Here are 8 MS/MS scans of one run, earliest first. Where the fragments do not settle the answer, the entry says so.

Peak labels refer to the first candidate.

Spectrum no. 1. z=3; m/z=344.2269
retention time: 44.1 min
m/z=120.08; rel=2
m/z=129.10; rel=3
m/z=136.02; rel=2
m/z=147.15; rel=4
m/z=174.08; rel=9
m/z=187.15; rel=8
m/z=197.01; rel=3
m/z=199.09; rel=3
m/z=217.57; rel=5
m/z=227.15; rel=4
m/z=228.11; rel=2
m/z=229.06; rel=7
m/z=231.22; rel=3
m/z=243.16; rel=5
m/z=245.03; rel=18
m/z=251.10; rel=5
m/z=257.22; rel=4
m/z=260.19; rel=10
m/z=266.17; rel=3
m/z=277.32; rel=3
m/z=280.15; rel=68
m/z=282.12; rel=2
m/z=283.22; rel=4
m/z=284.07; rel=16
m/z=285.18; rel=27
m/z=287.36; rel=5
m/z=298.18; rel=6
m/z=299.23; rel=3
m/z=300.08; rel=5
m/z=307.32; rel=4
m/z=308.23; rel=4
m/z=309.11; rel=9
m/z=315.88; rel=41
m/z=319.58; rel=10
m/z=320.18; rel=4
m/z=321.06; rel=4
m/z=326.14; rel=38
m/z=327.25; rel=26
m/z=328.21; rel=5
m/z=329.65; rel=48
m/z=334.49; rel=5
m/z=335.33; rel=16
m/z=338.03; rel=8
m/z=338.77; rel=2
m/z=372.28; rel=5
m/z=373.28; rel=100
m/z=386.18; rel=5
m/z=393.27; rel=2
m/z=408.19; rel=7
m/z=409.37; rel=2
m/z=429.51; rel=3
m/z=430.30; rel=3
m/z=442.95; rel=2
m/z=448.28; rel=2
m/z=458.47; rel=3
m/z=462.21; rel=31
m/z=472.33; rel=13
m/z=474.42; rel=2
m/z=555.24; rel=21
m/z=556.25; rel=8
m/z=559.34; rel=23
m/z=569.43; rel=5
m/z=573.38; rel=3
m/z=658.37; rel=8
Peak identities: y3 373.28, b5++ 280.15, b6++ 329.65, b4 462.21, y5++ 285.18, b5 559.34, y4 472.33, y2 260.19, b6 658.37, y5 569.43, y1 147.15, y1-H2O 129.10, imm(Y) 136.02, b3-NH3 282.12
Sequence: KIGYPVIIK
Assignment confidence: 0.99
Modifications: none
Monoisotopic mass: 1029.6587 Da
Intensity explained: 48%
Measured neutral mass: 1029.659 Da

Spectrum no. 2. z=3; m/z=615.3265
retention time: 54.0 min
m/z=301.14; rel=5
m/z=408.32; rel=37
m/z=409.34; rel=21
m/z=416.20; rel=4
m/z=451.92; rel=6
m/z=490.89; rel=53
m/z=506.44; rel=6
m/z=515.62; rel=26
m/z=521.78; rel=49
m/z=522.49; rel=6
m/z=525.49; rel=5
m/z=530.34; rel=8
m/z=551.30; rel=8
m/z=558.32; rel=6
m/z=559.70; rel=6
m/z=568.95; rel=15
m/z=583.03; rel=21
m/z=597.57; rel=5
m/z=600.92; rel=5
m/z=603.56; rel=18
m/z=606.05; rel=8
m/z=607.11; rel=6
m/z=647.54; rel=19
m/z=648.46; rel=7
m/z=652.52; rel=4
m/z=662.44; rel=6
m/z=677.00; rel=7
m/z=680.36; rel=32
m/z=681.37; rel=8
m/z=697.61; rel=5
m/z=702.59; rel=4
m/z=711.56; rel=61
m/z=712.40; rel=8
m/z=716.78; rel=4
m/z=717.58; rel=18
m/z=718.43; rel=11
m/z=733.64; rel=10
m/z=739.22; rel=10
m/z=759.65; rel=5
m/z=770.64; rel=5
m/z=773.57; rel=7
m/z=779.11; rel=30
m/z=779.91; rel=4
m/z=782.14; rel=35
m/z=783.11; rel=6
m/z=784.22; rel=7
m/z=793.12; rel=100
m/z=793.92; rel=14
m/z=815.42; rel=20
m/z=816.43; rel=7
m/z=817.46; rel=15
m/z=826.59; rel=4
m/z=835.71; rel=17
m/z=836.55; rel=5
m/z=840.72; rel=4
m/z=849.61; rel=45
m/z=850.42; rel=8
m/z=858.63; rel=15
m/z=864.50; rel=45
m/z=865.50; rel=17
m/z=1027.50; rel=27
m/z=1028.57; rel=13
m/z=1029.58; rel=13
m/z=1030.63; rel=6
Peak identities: y17-H2O++ 793.12, y18-H2O++ 849.61, y8++ 408.32, b11++ 515.62, y8 815.42, b18++ 835.71, y18++ 858.63, y5 530.34, y8 13C 816.43, y9++ 451.92, b8 770.64, b5 525.49, y4 416.20, y15++ 716.78
Sequence: KIAVLTSGGDSPGMNAAVR
Assignment confidence: 0.99
Modifications: none
Monoisotopic mass: 1842.9622 Da
Intensity explained: 30%
Protein: ATP-dependent 6-phosphofructokinase (pfkA, A6QHN3)
Measured neutral mass: 1842.958 Da

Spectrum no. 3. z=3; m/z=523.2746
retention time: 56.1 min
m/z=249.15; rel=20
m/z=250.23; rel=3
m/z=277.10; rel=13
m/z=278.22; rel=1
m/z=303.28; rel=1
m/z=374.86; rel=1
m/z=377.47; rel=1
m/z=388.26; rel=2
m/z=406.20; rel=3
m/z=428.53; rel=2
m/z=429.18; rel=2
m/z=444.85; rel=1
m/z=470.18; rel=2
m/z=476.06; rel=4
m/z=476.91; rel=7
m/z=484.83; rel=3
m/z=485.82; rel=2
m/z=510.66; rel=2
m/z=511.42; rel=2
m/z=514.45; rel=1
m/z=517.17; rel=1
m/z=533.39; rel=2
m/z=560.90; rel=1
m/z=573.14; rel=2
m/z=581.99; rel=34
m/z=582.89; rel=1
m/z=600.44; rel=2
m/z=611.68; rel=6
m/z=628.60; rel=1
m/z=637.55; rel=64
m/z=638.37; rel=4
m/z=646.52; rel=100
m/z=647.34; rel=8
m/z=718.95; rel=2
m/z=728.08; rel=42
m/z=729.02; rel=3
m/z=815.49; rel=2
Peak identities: y13++ 646.52, y13-H2O++ 637.55, y14++ 728.08, y12++ 581.99, a2 249.15, b2 277.10, y10++ 476.91, b9++ 484.83, b3 406.20
Sequence: LYEPIHGSAPDIAGK
Assignment confidence: 0.99
Modifications: none
Monoisotopic mass: 1566.8042 Da
Intensity explained: 82%
Protein: 3-isopropylmalate dehydrogenase (leuB, P65100)
Measured neutral mass: 1566.802 Da

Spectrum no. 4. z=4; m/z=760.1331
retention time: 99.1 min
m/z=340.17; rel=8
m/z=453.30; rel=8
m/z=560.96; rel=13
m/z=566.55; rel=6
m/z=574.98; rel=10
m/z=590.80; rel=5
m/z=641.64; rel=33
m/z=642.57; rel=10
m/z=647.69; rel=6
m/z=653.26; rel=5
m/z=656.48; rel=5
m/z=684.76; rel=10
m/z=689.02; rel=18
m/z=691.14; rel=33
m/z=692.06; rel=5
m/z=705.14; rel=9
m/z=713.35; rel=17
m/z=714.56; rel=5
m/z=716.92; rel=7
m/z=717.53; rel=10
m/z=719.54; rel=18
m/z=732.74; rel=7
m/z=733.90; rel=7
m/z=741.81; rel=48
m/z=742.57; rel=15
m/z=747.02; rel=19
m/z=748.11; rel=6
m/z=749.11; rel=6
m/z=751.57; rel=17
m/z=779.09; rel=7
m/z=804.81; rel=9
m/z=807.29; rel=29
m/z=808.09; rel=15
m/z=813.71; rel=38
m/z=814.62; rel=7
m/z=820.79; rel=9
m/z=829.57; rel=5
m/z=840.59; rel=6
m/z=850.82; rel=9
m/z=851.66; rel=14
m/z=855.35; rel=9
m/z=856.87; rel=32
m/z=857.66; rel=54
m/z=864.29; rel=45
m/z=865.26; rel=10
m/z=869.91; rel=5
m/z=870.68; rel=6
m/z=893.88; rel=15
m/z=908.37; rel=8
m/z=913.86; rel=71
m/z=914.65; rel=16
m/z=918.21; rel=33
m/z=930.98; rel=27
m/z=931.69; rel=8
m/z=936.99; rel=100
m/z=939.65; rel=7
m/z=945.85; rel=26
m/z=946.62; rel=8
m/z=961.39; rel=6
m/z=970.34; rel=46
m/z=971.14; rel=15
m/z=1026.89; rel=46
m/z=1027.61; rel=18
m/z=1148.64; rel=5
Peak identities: y13++ 741.81, y15++ 864.29, y12++ 691.14, y11++ 641.64, y14++ 807.29, y16++ 945.85, b11++ 713.35, b9++ 574.98, y21+++ 850.82, b12++ 779.09, y8 939.65, b10++ 656.48, b13++ 829.57, y10++ 590.80, b9 1148.64, b14-H2O++ 869.91
Sequence: TEEEEFRNIYNMTVTQIPTNKPVQR
Assignment confidence: 0.90
Modifications: none
Monoisotopic mass: 3036.4975 Da
Intensity explained: 26%
Protein: Protein translocase subunit SecA 1 (secA1, A6QF62)
Measured neutral mass: 3036.503 Da

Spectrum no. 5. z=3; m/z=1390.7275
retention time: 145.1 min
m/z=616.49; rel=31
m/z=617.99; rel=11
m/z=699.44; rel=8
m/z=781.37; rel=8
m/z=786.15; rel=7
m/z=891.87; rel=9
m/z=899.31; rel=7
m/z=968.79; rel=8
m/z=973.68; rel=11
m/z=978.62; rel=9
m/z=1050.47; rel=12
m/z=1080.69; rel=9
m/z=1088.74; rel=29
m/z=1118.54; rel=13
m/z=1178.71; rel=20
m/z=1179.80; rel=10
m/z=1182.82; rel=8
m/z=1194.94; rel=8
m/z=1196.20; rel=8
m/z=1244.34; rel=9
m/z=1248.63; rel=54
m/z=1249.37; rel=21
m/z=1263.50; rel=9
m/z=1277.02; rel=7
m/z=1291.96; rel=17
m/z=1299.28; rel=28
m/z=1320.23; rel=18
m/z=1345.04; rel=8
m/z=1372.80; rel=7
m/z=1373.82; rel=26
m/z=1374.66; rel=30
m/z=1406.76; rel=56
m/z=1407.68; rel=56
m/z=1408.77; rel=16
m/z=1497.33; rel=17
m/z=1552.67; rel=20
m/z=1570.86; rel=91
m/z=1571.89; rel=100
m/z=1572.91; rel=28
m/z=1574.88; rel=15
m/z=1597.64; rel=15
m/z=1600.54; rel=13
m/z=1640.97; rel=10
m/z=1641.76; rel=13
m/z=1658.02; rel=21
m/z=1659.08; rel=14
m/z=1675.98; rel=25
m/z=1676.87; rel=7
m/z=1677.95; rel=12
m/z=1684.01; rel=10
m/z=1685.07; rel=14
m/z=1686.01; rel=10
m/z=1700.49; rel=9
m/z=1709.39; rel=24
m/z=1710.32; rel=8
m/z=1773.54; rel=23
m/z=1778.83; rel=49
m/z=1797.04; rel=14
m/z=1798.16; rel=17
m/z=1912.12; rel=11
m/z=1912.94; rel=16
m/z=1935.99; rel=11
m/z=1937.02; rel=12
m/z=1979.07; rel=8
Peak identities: y14 13C 1571.89, y14 1570.86, b14 1406.76, b14 13C 1407.68, y22++ 1248.63, y6 616.49, y10 1088.74, y25-H2O++ 1373.82, b17 1675.98, b17-H2O 1658.02, b12 1178.71, y16 13C 1798.16, b13 or b25-H2O++ 1291.96, y17 13C 1912.94, b16 1574.88, b17-H2O 13C 1659.08, y16 1797.04, y20++ 1118.54, b19 13C 1937.02, y17 1912.12, y9 973.68, b19 1935.99, y15 1684.01, b12 13C 1179.80, b10 978.62, b24++ 1244.34, b19++ 968.79, y37++ 1979.07, y12 1345.04, b17 13C 1676.87, y16++ 899.31, y14++ 786.15
Sequence: NVLGLEGAHSAELDPATPYPIIDLLPEQKDIEDLGGTLR
Assignment confidence: 0.90
Modifications: none
Monoisotopic mass: 4169.1532 Da
Intensity explained: 61%
Protein: CTP synthase (pyrG, A6QIX1)
Measured neutral mass: 4169.161 Da

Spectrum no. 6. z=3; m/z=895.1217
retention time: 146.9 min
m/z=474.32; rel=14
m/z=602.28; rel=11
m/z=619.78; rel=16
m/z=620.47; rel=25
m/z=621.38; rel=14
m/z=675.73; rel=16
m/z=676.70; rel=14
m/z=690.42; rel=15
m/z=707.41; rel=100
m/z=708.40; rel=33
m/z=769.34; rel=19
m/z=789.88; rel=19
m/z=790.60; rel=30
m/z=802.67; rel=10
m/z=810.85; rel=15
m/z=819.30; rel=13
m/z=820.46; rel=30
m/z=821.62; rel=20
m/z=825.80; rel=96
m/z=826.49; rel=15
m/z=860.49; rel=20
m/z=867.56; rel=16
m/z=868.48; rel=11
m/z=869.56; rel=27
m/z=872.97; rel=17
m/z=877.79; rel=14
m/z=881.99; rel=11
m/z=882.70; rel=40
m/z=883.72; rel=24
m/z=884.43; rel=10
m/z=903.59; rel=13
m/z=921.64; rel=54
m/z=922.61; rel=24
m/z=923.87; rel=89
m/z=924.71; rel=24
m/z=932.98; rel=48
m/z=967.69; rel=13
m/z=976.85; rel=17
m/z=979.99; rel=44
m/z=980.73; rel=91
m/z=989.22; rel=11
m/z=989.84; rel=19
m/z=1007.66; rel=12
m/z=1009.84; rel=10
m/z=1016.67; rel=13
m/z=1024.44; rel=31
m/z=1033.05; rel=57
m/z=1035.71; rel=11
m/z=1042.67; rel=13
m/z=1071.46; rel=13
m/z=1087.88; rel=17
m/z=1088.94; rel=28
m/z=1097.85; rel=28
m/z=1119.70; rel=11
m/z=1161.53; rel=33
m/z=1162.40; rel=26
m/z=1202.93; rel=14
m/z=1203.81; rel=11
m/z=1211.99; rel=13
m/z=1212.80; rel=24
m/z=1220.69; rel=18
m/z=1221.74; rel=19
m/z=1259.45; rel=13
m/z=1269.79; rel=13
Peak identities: y6 707.41, b15++ 825.80, b17-H2O++ 923.87, y8 921.64, b17++ 932.98, b21++ 1161.53, y6 13C 708.40, y7 820.46, y5 620.47, y8 13C 922.61, y7 13C 821.62, y11 1220.69, y6-NH3 690.42, y4-NH3 474.32, y8-H2O 903.59, y19++ 1071.46, y9-H2O 1016.67, b22++ 1211.99, b18++ 989.22
Sequence: LGQIMEGHLEEIIDALTLSEQTDK
Assignment confidence: 0.99
Modifications: none
Monoisotopic mass: 2682.3422 Da
Intensity explained: 42%
Protein: Peptide chain release factor 1 (prfA, A6QIW2)
Measured neutral mass: 2682.343 Da

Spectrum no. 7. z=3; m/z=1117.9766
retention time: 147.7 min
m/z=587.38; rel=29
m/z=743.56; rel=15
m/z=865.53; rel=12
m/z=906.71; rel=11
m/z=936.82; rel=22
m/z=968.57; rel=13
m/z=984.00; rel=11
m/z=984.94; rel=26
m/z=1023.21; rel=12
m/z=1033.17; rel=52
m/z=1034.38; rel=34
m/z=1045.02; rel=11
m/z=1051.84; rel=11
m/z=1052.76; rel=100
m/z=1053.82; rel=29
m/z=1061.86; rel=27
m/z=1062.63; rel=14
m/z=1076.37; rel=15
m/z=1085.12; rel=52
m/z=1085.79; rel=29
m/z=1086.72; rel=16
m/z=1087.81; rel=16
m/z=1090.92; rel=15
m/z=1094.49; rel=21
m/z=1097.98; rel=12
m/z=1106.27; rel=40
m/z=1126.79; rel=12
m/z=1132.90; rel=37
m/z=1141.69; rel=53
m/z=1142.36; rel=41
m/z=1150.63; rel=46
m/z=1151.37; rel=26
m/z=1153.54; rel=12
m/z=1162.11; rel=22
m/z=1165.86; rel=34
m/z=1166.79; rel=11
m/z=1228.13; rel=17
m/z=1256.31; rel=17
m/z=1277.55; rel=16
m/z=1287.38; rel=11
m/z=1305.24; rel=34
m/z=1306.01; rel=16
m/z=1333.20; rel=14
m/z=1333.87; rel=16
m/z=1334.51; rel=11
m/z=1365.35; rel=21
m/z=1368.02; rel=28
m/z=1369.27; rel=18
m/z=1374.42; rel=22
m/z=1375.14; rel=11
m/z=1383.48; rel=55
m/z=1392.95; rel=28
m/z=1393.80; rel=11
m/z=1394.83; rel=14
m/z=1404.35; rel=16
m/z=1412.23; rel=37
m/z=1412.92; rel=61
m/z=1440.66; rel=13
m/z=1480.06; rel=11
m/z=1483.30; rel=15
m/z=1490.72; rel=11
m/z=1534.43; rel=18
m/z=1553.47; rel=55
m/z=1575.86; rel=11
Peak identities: y10 1052.76, b30++ 1383.48, b25++ 1150.63, y11 1165.86, b28++ 1305.24, y5 587.38, y10 13C 1053.82, y13 1368.02, b30-H2O++ 1374.42, b21++ 936.82, b24++ 1094.49, y32++ 1534.43, b29++ 1333.87, y7 743.56, y11 13C 1166.79
Sequence: GINIIIAGAGGAAHLPGMVASLTTLPVIGVPIETK
Assignment confidence: 0.60
Measured neutral mass: 3350.908 Da

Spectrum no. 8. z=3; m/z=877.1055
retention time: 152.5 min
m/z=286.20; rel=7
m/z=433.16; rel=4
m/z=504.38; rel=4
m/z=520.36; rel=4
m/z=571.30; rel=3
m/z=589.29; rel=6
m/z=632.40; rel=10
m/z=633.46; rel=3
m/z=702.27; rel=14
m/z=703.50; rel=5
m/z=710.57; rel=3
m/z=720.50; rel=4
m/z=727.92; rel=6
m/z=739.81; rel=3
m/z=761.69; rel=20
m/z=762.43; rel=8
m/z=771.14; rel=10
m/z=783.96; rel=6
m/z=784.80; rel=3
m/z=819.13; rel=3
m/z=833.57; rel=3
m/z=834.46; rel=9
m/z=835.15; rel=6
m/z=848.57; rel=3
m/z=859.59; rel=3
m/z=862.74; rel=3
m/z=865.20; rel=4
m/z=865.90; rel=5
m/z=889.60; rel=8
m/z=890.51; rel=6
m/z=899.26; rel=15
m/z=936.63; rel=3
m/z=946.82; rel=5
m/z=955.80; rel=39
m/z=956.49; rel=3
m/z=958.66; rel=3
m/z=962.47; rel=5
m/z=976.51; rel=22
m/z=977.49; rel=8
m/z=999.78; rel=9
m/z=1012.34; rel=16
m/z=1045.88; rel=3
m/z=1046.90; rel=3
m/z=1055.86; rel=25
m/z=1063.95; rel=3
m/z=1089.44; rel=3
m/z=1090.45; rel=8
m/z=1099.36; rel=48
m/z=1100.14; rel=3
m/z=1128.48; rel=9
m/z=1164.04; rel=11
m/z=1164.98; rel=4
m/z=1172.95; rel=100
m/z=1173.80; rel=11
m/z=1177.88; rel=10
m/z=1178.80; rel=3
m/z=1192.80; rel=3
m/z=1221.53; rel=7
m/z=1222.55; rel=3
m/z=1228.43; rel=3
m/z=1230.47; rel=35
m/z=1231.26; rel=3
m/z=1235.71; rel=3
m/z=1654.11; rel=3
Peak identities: -
Sequence: unassigned
Measured neutral mass: 2628.295 Da

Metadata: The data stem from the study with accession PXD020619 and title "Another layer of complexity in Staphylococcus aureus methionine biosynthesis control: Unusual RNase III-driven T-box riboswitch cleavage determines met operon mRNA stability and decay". Species sampled: Staphylococcus aureus subsp. aureus str. Newman. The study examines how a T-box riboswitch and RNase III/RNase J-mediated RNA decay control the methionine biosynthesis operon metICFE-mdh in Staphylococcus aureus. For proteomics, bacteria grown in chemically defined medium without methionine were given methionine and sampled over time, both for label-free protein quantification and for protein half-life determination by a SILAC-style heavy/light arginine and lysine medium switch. The sample: strain: Newman; material: cells; medium: chemically defined medium without methionine; treatment: methionine addition after methionine deprivation; dose: 10 mM methionine; time: 240 min after methionine addition; method: Orbitrap Elite, label-free. Digested with trypsin. Precursor fragmentation: CID. Fragments were measured at unit resolution, so match them within 0.5 m/z.